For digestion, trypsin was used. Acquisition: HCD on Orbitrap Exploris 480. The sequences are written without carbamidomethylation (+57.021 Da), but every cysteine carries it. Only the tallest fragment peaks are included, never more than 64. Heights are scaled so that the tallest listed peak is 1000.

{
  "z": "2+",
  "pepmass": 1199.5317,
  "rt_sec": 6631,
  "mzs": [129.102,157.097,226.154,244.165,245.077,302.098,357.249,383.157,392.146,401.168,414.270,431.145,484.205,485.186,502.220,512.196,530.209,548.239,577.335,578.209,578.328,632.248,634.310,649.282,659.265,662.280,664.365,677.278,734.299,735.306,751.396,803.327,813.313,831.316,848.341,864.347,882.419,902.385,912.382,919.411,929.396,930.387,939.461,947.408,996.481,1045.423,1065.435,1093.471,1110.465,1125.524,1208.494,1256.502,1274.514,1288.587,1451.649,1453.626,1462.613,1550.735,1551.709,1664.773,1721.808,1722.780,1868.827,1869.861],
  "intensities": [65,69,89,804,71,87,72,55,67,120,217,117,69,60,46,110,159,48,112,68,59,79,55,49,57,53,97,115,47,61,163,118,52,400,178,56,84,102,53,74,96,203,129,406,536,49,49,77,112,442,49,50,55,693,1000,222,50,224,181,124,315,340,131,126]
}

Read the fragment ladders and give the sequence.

The precursor at m/z 1199.5317, charge 2+, has a neutral mass of 2397.049 Da.

y series (read from the C-terminus; start 19.018, water plus a proton):
y2 244.165: +225.147 = a gap, perhaps K + P
y3 357.249: +113.084 = L/I
y4 414.270: +57.021 = G
y5 577.335: +163.065 = Y
y6 664.365: +87.030 = S
y7 751.396: +87.031 = S
y9 939.461: +188.065 = a gap, perhaps G + M, or S + T
y10 996.481: +57.020 = G
y11 1125.524: +129.043 = E
y12 1288.587: +163.063 = Y
y13 1451.649: +163.062 = Y
y14 1550.735: +99.086 = V
y15 1664.773: +114.038 = N
Final y -> MH+: 733.28 = a gap that this step does not resolve

b series, N-terminal end first, starting from the mass of a proton (1.007):
b(n) 157.097: +156.090 = a gap, perhaps R, or G + V
b(n) 401.168: +244.071 = a gap, perhaps D + E, or M(+15.99) + P
b(n) 530.209: +129.041 = E
b(n) 677.278: +147.069 = F
b(n) 734.299: +57.021 = G
b(n) 848.341: +114.042 = N
b(n) 947.408: +99.067 = V
b(n) 1110.465: +163.057 = Y

That gives [156.090][244.071]EFGNVYYEG[188.065]SSYGL[225.147]; these steps do not settle the rest. L is written for L/I.

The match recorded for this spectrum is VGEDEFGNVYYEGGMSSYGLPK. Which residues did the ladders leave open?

VG accounts for the 156.090 gap (calc. 156.090).
ED accounts for the 244.071 gap (calc. 244.070).
GM accounts for the 188.065 gap (calc. 188.062).
PK accounts for the 225.147 gap (calc. 225.148).
The peptide's calculated mass is 2397.047 Da.

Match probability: 0.99
Annotated peaks:
129.10 a2
157.10 b2
226.15 y2-H2O
244.17 y2
245.08 internal ED
302.10 internal GED
357.25 y3
383.16 b4-H2O
392.15 internal DEF
401.17 b4
414.27 y4
512.20 b5-H2O
530.21 b5
577.34 y5
649.28 a6
659.27 b6-H2O
664.37 y6
677.28 b6
734.30 b7
751.40 y7
831.32 b8-NH3
848.34 b8
919.41 a9
929.40 b9-H2O
930.39 b9-NH3
939.46 y9
947.41 b9
996.48 y10
1110.47 b10
1125.52 y11
1256.50 b11-NH3
1288.59 y12
1451.65 y13
1550.74 y14
1664.77 y15